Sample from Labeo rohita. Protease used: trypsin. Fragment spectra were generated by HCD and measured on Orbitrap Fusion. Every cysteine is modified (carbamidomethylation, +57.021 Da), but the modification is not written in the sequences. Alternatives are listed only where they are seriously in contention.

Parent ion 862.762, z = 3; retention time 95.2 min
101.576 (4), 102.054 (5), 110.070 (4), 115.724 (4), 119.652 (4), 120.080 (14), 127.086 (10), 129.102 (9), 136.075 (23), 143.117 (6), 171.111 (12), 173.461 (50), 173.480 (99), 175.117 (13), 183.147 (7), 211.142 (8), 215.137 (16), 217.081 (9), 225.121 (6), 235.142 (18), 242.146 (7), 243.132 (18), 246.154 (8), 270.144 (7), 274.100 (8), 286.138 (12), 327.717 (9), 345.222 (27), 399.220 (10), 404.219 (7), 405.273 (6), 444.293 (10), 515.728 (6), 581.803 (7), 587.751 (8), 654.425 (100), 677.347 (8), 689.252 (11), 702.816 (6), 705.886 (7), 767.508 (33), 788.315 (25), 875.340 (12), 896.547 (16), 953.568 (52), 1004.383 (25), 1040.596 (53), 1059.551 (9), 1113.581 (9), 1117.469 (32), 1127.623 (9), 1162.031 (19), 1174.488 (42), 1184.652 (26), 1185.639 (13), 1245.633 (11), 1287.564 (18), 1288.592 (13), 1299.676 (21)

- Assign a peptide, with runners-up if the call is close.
  N[Deamidated]SFSHDVSELGLDGSSGELPLVGIR, probability 0.90

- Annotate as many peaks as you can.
    102.054 E immonium
  110.070 H immonium
  120.080 F immonium
  143.117 int LG-CO
  171.111 int LG
  175.117 y1
  183.147 int LP-CO
  211.142 int LP
  215.137 int EL-CO
  217.081 int SE
  225.121 int EL-H2O
  243.132 int EL
  274.100 int SGE
  286.138 int GLD
  327.717 y6++
  345.222 y3
  399.220 int LGLD
  444.293 y4
  587.751 b11++
  654.425 y6
  689.252 b6
  767.508 y7
  788.315 b7
  875.340 b8
  896.547 y8
  953.568 y9
  1004.383 b9
  1040.596 y10
  1117.469 b10
  1127.623 y11
  1174.488 b11
  1184.652 y12
  1287.564 b12
  1299.676 y13

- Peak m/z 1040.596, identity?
  Ion: y10. m/z: 1040.596. Corresponds to the last 10 residues (SGELPLVGIR), charge 1+.